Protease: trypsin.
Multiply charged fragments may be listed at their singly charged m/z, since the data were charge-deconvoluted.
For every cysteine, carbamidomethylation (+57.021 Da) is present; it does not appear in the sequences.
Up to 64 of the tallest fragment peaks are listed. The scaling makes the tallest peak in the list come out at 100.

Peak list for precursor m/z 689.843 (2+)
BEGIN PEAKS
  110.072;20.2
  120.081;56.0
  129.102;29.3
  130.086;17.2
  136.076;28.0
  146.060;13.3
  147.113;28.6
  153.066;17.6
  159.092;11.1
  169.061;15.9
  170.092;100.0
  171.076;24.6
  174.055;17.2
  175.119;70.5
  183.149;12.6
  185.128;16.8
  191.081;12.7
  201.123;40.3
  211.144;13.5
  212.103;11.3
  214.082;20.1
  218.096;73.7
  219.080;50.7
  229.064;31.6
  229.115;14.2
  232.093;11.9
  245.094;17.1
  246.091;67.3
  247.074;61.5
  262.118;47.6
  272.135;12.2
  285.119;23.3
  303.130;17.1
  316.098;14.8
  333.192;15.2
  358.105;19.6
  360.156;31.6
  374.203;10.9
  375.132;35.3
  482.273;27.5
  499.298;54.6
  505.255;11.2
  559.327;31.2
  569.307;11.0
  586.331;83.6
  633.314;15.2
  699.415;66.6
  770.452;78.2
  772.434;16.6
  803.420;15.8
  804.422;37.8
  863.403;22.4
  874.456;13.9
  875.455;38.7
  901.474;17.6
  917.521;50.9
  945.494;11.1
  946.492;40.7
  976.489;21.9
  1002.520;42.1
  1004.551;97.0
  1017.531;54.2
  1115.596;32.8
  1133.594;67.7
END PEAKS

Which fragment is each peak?
175.12 y1+ +R | 499.30 y4+ +PLN | 586.33 y5+ +S | 699.42 y6+ +L | 770.45 y7+ +A | 917.52 y8+ +F | 1004.55 y9+ +S | 1133.59 y10+ +E | 246.09 b2+ +NM | 375.13 b3+ +E | 272.14 y2-NH3+ | 482.27 y4-NH3+ | 569.31 y5-NH3+ | 229.06 b2-NH3+ | 358.11 b3-NH3+ | 218.10 a2+ | 183.15 int(PL-CO) | 185.13 int(AL) | 201.12 int(LS) | 211.14 int(PL) | 120.08 immonium F

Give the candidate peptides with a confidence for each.
NMESFALSPLNR
Est. probability: 99%

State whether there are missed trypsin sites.
Missed sites: 0.

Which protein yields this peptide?
SFRICE_013324 (SFRICE_013324, A0A2H1WM69, Spodoptera frugiperda), residues 52 to 63; the same sequence is also encoded elsewhere (other genes: 1).